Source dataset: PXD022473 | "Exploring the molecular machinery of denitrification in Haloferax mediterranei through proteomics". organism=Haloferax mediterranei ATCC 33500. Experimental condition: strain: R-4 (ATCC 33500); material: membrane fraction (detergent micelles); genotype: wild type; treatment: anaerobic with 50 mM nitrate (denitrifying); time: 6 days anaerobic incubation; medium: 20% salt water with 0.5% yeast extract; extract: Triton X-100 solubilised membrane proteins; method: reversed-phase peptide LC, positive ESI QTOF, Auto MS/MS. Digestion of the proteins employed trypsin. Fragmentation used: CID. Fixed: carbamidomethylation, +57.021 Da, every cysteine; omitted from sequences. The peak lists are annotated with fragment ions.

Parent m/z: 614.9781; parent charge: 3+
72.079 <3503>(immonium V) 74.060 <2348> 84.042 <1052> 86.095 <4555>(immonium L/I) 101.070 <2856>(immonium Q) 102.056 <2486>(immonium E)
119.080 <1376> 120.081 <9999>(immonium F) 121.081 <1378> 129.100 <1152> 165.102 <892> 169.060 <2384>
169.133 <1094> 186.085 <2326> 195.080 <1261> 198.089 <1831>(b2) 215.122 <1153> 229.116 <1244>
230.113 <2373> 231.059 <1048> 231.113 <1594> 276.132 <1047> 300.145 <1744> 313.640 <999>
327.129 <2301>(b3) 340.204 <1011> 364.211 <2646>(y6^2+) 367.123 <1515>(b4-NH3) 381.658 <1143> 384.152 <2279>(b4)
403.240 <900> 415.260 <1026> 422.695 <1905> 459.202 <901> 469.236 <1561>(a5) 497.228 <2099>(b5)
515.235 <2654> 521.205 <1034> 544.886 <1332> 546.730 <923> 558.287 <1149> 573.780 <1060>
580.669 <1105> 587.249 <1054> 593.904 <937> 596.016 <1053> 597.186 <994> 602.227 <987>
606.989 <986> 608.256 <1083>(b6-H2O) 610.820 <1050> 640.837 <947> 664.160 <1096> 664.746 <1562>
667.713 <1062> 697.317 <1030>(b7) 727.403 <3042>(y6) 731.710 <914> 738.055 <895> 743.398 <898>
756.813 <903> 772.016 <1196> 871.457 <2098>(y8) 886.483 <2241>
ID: (+26)-NGEGIEAFQGSPVENLR - 35%
Measured neutral mass: 1841.912 Da